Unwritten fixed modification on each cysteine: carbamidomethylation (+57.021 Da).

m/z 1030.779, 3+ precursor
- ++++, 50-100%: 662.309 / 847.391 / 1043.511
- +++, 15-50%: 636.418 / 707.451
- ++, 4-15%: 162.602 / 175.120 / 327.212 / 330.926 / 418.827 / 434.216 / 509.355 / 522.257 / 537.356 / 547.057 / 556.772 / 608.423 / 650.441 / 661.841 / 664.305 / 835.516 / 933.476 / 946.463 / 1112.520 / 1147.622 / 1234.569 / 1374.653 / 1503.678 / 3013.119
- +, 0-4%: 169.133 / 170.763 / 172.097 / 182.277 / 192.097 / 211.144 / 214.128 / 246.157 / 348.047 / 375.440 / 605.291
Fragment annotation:
175.120  y1
211.144  int. IP
214.128  b2
246.157  y2
327.212  b3
434.216  y4
509.355  a5
522.257  y10²⁺
537.356  b5
556.772  y11-H3PO4²⁺
608.423  a6
636.418  b6
661.841  y13-H3PO4²⁺
662.309  y6
707.451  b7
835.516  b8
847.391  y8
946.463  y9
1043.511  y10
1112.520  y11-H3PO4
1147.622  b11-H3PO4
1374.653  b12
1503.678  b13
Best match: GRIPIVAQNS[+79.9663]EEES[+79.9663]PLS[+79.9663]PVGQPMGMAR
Confidence in the match: fairly confident
Competing matches: none
Modifications: phosphorylation on S10, phosphorylation on S14 and phosphorylation on S17 | Elemental formula: C120H203N36O49P3S2 | Explained intensity: 84% | Precursor neutral mass: 3089.315 Da | Residues whose order the peaks leave open: G1-R2, P4-I5, N9-E12, S14-S17, G20-Q21, P22-M23, G24-M25

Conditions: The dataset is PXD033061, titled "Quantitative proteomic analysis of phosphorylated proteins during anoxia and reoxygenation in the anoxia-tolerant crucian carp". The sample was sourced from Carassius carassius. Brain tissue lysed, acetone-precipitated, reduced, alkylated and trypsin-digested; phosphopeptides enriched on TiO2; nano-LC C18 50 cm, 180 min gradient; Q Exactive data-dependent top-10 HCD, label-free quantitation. Experimental condition: material: brain; extract: phosphopeptides (TiO2 enrichment). Cleaved with trypsin. Acquisition was done on Q Exactive.